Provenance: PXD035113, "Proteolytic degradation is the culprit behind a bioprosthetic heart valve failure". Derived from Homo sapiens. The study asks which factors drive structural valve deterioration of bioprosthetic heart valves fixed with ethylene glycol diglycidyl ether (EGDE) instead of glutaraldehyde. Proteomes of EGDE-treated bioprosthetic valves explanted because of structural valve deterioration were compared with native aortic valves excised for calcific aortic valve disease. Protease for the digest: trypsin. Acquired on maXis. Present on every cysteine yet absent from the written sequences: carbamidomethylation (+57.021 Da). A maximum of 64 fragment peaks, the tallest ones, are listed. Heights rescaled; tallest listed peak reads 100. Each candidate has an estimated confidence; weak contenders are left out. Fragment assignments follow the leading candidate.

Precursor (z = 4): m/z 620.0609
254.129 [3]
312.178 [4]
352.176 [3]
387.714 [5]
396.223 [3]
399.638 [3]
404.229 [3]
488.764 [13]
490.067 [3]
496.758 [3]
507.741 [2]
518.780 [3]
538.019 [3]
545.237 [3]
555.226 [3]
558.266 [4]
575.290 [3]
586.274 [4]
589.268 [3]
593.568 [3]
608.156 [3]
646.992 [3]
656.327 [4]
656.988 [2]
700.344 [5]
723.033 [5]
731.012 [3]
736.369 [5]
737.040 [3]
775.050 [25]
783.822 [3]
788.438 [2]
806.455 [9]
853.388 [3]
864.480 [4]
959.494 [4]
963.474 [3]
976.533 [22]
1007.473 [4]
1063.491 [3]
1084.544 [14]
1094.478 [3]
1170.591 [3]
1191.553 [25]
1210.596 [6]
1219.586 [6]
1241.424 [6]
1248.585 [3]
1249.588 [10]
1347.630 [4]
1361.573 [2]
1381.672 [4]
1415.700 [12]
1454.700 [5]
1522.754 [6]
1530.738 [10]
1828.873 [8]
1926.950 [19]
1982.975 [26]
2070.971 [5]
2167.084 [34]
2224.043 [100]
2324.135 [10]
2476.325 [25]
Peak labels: [(396.223, "internal-PP(ox)GK"), (488.764, "y10++"), (646.992, "b22+++"), (723.033, "y23+++"), (775.050, "y25+++"), (806.455, "y8"), (959.494, "y10-NH3"), (963.474, "y20++"), (976.533, "y10"), (1170.591, "y12"), (1210.596, "y26++"), (1347.630, "b16-NH3"), (1415.700, "y15"), (1530.738, "y16"), (1828.873, "y19"), (1982.975, "y21"), (2167.084, "y23"), (2224.043, "y24")]
First choice: GPVGPSGPP(ox)GKDGTSGHP(ox)GPIGPP(ox)GPR
Posterior probability: 0.30
Alternative assignments: something else 0.70
Neutral mass: 2476.214 Da